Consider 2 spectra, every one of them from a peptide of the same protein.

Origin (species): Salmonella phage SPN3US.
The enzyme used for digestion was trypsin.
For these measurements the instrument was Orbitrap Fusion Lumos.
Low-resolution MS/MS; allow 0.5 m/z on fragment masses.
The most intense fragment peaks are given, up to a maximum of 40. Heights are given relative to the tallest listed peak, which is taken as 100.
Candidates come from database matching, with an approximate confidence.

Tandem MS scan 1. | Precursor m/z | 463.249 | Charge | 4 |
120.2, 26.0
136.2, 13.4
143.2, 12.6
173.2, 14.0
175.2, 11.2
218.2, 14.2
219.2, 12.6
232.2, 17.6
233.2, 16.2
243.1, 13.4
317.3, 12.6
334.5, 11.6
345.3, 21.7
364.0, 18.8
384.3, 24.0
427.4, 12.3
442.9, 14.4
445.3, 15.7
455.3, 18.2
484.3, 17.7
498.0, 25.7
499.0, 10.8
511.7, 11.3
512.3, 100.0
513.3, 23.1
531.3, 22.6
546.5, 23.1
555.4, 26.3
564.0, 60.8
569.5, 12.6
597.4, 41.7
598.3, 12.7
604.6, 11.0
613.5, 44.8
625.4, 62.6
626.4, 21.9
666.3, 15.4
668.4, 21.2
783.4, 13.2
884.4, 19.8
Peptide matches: {"RGLGAGLVNQTDHWIGR": "very high, 99%"}
Identified fragments: 173.2 = y3^2, 175.2 = y1, 232.2 = y2, 345.3 = y3, 384.3 = b4, 442.9 = y7^2, 455.3 = b5, 512.3 = b6, 531.3 = y4, 546.5 = y15^3, 564.0 = y9^2, 597.4 = a7, 613.5 = y10^2, 625.4 = b7, 626.4 = b7 13C, 668.4 = y5, 783.4 = y6, 884.4 = y7

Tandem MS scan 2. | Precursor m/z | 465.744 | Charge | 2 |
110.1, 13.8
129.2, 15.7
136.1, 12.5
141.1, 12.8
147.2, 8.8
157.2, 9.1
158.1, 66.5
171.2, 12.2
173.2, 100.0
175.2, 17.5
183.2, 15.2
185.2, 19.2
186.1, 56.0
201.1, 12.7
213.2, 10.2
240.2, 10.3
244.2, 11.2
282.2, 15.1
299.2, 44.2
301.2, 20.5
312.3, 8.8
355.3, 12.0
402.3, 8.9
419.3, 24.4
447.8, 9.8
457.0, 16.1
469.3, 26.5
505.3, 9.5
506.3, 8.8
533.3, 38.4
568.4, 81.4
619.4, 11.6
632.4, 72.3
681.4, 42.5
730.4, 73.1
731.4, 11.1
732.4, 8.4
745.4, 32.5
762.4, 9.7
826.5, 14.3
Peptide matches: {"NAIVNPM(+15.99)R": "very high, 99%"}
Identified fragments: 157.2 = y1-H2O, 158.1 = a2, 175.2 = y1, 186.1 = b2, 282.2 = b3-NH3, 299.2 = b3, 402.3 = y3-NH3, 419.3 = y3, 457.0 = prec-H2O^2, 533.3 = y4, 632.4 = y5, 745.4 = y6

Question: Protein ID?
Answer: Uncharacterized protein (SPN3US_0031, G5DEC4).

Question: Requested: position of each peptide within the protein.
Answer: NAIVNPMR (325-332), RGLGAGLVNQTDHWIGR (347-363).

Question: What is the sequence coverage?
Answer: Of the 566 residues in the protein, the peptides cover 25, or 4%.